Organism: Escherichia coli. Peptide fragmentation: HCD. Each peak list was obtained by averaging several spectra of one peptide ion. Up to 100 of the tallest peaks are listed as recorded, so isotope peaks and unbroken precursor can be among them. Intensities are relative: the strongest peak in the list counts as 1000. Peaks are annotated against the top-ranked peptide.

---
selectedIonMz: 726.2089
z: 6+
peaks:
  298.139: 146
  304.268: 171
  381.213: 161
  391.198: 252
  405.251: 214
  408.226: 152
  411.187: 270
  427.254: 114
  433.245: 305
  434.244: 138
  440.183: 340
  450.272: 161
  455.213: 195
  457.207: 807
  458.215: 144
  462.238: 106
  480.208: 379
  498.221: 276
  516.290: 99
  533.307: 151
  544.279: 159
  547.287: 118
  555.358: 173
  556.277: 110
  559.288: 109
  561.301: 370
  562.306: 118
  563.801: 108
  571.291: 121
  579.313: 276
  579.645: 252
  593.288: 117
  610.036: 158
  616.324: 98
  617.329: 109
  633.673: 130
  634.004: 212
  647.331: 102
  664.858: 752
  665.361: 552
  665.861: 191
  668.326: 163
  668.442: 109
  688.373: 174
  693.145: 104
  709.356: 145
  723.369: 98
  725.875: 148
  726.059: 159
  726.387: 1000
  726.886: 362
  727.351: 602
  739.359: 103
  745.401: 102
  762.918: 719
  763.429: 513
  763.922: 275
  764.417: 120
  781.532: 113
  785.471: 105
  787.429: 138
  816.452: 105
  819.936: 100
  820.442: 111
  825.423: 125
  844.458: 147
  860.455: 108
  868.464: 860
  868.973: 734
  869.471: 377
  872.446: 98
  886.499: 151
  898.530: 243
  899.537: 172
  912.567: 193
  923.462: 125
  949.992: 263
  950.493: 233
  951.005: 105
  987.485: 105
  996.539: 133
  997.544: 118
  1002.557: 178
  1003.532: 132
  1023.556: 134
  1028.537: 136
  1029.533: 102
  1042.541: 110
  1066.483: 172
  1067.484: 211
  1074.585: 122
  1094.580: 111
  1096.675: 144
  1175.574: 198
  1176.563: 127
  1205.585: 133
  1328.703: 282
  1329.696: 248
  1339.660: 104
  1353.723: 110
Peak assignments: [(688.373, "y6"), (787.429, "y7 +V"), (886.499, "y8 +V"), (1023.556, "y9 +H"), (1094.580, "y10 +A"), (616.324, "y11++ +H"), (1328.703, "y12 +P"), (664.858, "y12++"), (762.918, "y14++ +PV"), (820.442, "y15++ +N[Deamidated]"), (547.287, "y15+++"), (634.004, "y17+++ +YP"), (411.187, "b4"), (498.221, "b5 +S"), (668.326, "b7 +IG"), (739.359, "b8 +A"), (860.455, "y16-NH3++"), (480.208, "b5-H2O"), (593.288, "b6-H2O"), (723.369, "precursor-NH3^6"), (391.198, "int(AGVY)"), (665.361, "y12++ iso1"), (665.861, "y12++ iso2"), (763.429, "y14++ iso1"), (763.922, "y14++ iso2"), (764.417, "y14++ iso3"), (1329.696, "y12 iso1")]
Peptide candidates:
1) E[Glu->pyro-Glu]IADSIGAYLFVDMAHVAGLVAAGVYPN[Deamidated]PVPHAHVVTTTTHK | 0.90
Explained intensity: 31%
Backbone bonds with an ion: 14 of 41
Source protein: Serine hydroxymethyltransferase (glyA, P0A825)
Location: 188-229
Residues the ladder does not order: E1-D4, I6-G7, Y9-V25, Y26-P27, P29-V30, T37-K42